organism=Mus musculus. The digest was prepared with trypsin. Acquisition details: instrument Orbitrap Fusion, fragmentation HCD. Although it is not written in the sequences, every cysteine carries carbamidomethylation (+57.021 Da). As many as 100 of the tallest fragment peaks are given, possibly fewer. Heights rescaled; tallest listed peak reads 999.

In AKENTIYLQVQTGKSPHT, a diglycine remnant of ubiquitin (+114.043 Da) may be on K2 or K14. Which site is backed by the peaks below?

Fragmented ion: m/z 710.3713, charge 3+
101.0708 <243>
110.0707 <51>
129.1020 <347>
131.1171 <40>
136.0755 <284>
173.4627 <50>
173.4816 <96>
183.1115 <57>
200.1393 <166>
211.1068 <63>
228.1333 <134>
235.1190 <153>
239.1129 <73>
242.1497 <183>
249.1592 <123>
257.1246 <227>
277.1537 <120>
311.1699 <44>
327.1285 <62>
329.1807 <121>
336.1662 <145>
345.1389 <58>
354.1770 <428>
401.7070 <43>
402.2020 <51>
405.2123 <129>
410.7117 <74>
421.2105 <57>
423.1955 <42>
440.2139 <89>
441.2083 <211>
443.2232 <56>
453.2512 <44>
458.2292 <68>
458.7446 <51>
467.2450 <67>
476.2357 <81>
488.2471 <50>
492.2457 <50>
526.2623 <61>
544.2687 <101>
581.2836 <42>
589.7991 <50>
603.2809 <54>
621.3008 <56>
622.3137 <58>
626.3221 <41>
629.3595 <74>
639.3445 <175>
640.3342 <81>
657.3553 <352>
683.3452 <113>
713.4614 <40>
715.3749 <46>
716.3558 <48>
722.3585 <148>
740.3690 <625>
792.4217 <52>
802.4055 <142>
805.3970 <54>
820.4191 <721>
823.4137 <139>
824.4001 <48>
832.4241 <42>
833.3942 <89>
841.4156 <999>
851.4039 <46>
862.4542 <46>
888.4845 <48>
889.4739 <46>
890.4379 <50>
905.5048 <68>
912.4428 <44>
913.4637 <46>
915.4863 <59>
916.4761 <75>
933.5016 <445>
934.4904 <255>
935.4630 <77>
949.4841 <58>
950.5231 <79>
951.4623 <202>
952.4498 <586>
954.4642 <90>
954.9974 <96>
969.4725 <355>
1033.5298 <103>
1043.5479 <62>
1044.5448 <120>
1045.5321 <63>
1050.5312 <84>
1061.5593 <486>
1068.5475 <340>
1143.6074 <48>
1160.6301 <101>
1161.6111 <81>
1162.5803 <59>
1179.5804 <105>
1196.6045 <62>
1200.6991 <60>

What is seen for y(6) at 740.3690, b(7) at 820.4191 and y(7) at 841.4156 fits K14 and does not fit K2. K14 is the modified position, so the peptide reads AKENTIYLQVQTGK(gg)SPHT.

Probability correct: 0.99
Fragment matches: 101.0708 is immonium Q, 110.0707 is immonium H, 136.0755 is immonium Y, 183.1115 is b(2)-NH3, 200.1393 is b(2), 228.1333 is int. QV, 235.1190 is int. PH, 239.1129 is y(2)-H2O, 242.1497 is int. LQ, 249.1592 is int. IY-CO, 257.1246 is y(2), 277.1537 is int. IY, 311.1699 is b(3)-H2O, 327.1285 is int. ENT-H2O, 329.1807 is b(3), 336.1662 is y(3)-H2O, 345.1389 is int. ENT, 354.1770 is y(3), 401.7070 is b(7)-H2O++, 402.2020 is b(7)-NH3++, 405.2123 is int. YLQ, 410.7117 is b(7)++, 421.2105 is y(7)++, 423.1955 is y(4)-H2O, 441.2083 is y(4), 443.2232 is b(4), 458.7446 is b(8)-NH3++, 476.2357 is y(8)-H2O++, 488.2471 is int. TGK(gg)S, 492.2457 is int. NTIY, 526.2623 is b(5)-H2O, 544.2687 is b(5), 589.7991 is y(10)-H2O++, 629.3595 is a(6), 639.3445 is b(6)-H2O, 640.3342 is b(6)-NH3, 657.3553 is b(6), 683.3452 is y(5), 715.3749 is b(13)-NH3++, 722.3585 is y(6)-H2O, 740.3690 is y(6), 792.4217 is a(7), 802.4055 is b(7)-H2O, 820.4191 is b(7), 841.4156 is y(7), 905.5048 is a(8), 915.4863 is b(8)-H2O, 916.4761 is b(8)-NH3, 933.5016 is b(8), 951.4623 is y(8)-H2O, 952.4498 is y(8)-NH3, 969.4725 is y(8), 1043.5479 is b(9)-H2O, 1050.5312 is y(9)-H2O, 1061.5593 is b(9), 1068.5475 is y(9), 1143.6074 is b(10)-NH3, 1160.6301 is b(10), 1179.5804 is y(10)-NH3, 1196.6045 is y(10)